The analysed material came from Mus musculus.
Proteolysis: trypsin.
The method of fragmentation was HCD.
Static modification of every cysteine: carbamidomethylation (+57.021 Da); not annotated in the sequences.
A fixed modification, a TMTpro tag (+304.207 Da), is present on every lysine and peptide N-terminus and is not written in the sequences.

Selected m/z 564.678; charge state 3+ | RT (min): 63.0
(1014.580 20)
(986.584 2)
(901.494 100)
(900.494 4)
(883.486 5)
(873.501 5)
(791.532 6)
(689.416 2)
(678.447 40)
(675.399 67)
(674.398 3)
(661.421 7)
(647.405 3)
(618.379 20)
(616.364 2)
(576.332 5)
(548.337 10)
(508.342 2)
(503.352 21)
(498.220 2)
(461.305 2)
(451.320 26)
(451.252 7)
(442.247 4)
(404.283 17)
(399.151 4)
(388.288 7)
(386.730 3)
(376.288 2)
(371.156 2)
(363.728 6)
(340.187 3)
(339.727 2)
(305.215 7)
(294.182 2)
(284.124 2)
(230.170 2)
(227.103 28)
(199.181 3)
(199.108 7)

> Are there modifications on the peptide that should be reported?
Yes, the peptide is modified: deamidation on N3.

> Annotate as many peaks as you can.
y1 +K (451.320), y3 +LN (678.447), y3^2+ (339.727), y4 +I (791.532), b1 +V (404.283), b2 +V (503.352), b3 +N(deam) (618.379), b4 +G (675.399), b6 +PE (901.494), b7 +I (1014.580), y2-NH3 (548.337), y3-NH3 (661.421), b6-H2O (883.486), a1 (376.288), a4 (647.405), a6 (873.501), a7 (986.584), internal PE-CO (199.108), internal PE (227.103), internal GPE (284.124), internal PEI (340.187), internal N(deam)GPE (399.151), cleaved tag (305.215)

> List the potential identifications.
VVN(deam)GPEILNK
How sure: 99%

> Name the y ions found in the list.
y1, y3 and y4.

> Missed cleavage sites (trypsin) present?
No missed cleavages.

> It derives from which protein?
Vesicle-fusing ATPase (Nsf, P46460), residues 284 to 293.